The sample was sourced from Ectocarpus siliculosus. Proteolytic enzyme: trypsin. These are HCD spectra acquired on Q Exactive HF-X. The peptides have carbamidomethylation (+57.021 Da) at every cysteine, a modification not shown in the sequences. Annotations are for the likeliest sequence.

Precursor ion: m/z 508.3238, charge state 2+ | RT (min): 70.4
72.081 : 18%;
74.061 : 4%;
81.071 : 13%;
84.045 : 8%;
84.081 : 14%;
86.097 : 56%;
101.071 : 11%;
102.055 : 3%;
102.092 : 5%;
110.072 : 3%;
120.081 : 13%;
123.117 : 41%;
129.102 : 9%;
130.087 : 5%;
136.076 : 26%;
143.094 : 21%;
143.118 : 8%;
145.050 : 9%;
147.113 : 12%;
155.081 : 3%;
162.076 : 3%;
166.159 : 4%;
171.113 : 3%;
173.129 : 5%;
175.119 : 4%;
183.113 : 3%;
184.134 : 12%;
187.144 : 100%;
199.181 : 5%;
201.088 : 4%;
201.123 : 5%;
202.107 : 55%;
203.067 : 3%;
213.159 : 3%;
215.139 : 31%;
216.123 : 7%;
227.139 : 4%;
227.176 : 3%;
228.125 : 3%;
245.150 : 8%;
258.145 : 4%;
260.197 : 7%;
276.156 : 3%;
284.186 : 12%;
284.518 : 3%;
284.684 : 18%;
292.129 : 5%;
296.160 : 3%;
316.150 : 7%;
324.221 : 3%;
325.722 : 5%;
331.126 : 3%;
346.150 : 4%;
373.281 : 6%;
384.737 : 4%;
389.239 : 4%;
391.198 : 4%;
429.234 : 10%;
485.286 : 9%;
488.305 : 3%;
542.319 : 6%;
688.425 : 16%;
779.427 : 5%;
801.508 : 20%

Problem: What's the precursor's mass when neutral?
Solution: The value is 1014.633 Da, the product of (m/z − 1.00728) and 2.

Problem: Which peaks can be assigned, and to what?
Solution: 147.113 y1, 260.197 y2, 373.281 y3, 688.425 y6, 801.508 y7, 215.139 b2, 129.102 y1-H2O, 130.087 y1-NH3, 74.061 a1, 187.144 a2, 316.150 int(SEV), 429.234 int(ISEV), 72.081 Imm-V, 84.045 Imm-E-H2O, 84.081 Imm-K-NH3, 86.097 Imm-L/I, 102.055 Imm-E

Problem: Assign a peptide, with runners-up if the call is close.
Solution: TLISEVLLK
How sure: firm, 99%

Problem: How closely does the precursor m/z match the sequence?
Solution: By calculation the m/z is 508.3235, which means an error of +0.5 ppm.

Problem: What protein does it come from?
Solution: Hypoxia-inducible factor 1 alpha inhibitor (Hypoxia-inducible factor asparagine hydroxylase) (Esi_0153_0005, D7FL26), residues 759 to 767.

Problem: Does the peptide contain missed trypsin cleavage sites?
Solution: No.